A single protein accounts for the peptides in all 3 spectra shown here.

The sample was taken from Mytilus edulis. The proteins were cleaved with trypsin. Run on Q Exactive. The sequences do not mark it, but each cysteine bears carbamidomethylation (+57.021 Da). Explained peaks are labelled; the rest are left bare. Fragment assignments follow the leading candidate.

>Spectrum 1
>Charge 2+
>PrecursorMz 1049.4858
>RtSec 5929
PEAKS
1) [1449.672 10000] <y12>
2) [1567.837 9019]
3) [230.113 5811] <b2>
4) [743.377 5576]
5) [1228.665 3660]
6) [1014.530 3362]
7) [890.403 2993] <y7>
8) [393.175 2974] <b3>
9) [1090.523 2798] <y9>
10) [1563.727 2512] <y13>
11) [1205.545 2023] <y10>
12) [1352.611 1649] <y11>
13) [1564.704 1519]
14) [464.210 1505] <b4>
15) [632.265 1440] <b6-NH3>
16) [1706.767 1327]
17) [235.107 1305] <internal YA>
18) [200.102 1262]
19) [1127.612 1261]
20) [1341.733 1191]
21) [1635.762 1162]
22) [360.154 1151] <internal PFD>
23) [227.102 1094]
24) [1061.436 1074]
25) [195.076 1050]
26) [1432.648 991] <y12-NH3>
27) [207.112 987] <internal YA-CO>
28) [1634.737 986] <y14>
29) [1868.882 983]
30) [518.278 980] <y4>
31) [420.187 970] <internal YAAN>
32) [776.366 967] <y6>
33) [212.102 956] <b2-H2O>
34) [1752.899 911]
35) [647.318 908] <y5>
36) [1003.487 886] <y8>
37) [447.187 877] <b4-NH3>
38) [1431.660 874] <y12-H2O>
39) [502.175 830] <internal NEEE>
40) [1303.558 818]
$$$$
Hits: {"TQYAANPFDSINEEEIEK": 0.99}

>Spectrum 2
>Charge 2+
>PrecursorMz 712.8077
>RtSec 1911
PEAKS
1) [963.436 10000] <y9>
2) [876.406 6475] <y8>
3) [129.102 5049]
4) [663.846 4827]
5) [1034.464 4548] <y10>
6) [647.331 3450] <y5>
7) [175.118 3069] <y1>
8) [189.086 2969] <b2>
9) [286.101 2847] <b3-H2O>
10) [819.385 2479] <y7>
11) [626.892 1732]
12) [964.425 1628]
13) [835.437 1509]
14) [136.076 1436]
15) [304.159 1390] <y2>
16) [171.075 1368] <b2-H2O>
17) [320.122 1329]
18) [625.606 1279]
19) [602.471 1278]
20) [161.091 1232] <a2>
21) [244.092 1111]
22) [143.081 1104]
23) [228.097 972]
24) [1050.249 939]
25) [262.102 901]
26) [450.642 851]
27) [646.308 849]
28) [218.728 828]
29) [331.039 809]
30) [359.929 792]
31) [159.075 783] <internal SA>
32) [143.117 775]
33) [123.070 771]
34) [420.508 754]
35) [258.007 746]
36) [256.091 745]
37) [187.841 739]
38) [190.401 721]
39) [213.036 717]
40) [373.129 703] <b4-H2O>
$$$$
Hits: {"STDSASGGDTLEER": 0.99}

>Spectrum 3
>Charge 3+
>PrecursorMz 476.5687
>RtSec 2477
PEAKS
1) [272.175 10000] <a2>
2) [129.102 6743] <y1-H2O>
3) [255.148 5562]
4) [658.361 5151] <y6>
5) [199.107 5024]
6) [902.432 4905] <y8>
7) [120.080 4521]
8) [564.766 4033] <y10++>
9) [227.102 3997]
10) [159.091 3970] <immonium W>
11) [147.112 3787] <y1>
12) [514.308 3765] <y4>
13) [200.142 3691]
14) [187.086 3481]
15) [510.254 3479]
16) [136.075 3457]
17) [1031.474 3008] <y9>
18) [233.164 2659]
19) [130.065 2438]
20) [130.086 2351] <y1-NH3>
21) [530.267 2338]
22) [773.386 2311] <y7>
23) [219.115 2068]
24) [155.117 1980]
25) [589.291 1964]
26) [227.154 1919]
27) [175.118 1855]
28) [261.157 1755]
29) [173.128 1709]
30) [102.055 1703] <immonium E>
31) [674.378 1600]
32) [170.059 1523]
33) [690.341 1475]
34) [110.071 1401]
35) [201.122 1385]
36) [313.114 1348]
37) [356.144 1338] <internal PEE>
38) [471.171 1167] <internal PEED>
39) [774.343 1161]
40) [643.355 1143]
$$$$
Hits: {"WIPEEDGSPNRK": 0.99}

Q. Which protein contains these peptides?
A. ADD (MEDL_12448, A0A8S3QPR8).

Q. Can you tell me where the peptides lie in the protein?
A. WIPEEDGSPNRK (455-466), TQYAANPFDSINEEEIEK (565-582), STDSASGGDTLEER (688-701).

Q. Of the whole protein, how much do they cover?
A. That is 44 of 744 residues, so 6%.